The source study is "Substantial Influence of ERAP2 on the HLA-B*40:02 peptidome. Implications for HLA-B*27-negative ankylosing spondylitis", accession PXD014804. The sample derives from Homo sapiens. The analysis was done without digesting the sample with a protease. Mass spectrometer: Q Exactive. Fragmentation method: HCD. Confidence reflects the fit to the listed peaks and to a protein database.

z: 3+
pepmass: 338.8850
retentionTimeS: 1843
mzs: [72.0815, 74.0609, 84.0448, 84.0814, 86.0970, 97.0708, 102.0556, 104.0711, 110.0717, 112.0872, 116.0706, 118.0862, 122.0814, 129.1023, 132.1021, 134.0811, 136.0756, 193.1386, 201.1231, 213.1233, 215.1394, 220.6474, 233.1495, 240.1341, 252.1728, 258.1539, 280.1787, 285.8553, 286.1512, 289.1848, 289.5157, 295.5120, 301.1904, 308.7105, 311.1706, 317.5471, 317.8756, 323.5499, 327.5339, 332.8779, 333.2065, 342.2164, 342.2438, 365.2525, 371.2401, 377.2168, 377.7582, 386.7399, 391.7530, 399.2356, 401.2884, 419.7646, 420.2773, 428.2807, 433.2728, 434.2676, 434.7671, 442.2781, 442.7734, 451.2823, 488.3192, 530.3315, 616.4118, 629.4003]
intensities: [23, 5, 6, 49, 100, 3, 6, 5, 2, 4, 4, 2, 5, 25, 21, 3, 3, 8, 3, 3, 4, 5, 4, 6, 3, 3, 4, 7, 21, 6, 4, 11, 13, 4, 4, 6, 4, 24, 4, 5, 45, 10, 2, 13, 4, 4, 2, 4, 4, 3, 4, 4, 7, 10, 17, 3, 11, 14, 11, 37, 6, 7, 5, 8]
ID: RELISRKL
Certainty: 70%
Runners-up: something else, 30%
Annotation: {"84.0448": "imm(E-18)", "84.0814": "imm(K-17)", "86.0970": "imm(L/I)", "102.0556": "imm(E)", "112.0872": "imm(R-17)", "132.1021": "y1", "258.1539": "a2", "286.1512": "b2", "308.7105": "y5^2", "333.2065": "p-17^3", "365.2525": "y6^2", "371.2401": "a3", "399.2356": "b3", "433.2728": "b7-18^2", "442.2781": "b7^2", "616.4118": "y5"}